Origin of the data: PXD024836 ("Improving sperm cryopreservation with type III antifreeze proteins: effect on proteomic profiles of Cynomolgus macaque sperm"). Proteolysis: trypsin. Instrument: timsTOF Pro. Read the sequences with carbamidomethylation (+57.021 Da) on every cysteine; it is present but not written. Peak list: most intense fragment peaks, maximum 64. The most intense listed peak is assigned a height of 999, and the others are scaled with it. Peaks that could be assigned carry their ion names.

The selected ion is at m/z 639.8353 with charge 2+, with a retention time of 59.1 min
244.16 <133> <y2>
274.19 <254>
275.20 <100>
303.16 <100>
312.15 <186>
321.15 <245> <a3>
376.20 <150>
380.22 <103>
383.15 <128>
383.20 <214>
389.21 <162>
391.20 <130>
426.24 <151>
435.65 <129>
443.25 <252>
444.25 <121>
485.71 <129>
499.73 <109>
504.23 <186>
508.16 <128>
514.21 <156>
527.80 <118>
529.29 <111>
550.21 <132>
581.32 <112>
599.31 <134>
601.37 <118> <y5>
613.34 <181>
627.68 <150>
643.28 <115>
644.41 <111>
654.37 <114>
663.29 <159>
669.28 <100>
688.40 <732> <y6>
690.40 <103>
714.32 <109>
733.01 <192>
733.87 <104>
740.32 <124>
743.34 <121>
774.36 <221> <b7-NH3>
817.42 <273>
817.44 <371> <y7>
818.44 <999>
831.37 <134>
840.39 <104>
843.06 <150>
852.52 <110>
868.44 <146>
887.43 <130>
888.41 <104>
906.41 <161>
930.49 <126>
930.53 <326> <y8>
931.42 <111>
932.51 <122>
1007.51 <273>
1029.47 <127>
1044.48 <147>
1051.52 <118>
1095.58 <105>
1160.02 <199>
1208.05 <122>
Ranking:
1. ANYLESILMPK | high, 99%
Molecular formula: C58H95N13O17S | Theoretical neutral mass: 1277.6690 Da | Precursor error: -10.1 ppm | Bonds covered: 5 of 10 | Measured neutral mass: 1277.656 Da | Residues whose order the peaks leave open: A1-Y3, I7-M9, P10-K11